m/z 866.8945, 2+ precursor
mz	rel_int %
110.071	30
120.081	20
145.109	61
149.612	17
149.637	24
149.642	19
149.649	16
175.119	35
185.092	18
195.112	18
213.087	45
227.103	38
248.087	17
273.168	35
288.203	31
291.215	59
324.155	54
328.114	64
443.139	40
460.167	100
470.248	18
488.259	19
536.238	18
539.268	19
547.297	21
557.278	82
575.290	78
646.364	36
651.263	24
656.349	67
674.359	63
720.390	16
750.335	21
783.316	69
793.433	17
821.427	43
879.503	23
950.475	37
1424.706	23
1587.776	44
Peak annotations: 248.087 y2 +DN | 460.167 y4 +PD | 783.316 y7 +PPE | 273.168 b1 +(itraq4)-Q | 488.259 b4 +GGT | 575.290 b5 +S | 674.359 b6 +V | 821.427 b7 +F | 950.475 b8 +E | 443.139 y4-17 | 470.248 b4-18 | 557.278 b5-18 | 656.349 b6-18 | 547.297 a5 | 646.364 a6 | 793.433 a7 | 185.092 PD-28 internal | 195.112 PP internal | 213.087 PD internal | 227.103 EP internal | 324.155 EPP internal | 328.114 PDD internal | 536.238 PPEPD internal | 651.263 PPEPDD internal | 120.081 immonium F | 145.109 cleaved tag
Best candidate: (itraq4)-QGGTSVFEPPEPDDN
Match confidence: almost certain
Modified residues: an iTRAQ 4-plex tag on the N-terminus; Mass error: +2.0 ppm; Backbone bonds with an ion: 8 of 14; Organism: Mus musculus; Precursor neutral mass: 1731.774 Da; Order not fixed by the main ion series: G2-T4, P9-E11, P12-D13, D14-N15

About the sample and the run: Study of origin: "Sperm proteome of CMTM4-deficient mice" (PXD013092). The sample derives from Mus musculus. Experimental condition: material: sperm; itraq mix: Cmtm4 knockout and wild type. Peptides were generated by digestion with trypsin. Acquisition instrument: Q Exactive.